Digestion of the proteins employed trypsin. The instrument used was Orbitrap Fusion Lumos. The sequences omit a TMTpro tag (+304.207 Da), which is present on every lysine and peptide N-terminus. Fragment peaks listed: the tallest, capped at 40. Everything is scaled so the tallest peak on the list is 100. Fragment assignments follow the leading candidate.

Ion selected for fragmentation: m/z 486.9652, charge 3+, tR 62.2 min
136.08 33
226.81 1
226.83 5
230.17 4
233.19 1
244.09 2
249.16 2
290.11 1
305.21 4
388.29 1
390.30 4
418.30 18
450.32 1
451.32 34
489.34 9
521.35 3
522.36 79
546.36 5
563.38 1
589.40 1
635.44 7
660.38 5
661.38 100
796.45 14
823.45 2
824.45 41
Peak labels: {"451.32": "y1 +K", "522.36": "y2 +A", "635.44": "y3 +I", "418.30": "b1 +I", "489.34": "b2 +A", "546.36": "b3 +G", "661.38": "b4 +D", "824.45": "b5 +Y", "390.30": "a1", "796.45": "a5", "244.09": "AGD internal", "136.08": "imm(Y)", "305.21": "tag ion"}
Assignment: IAGDYIAK
Conf.: high
Modified residues: only the fixed ones
Monoisotopic mass: 1457.8739 Da
Mass error: -0.1 ppm
Share of listed intensity explained: 92%
Bonds covered: 7 of 7
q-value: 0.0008
Precursor neutral mass: 1457.874 Da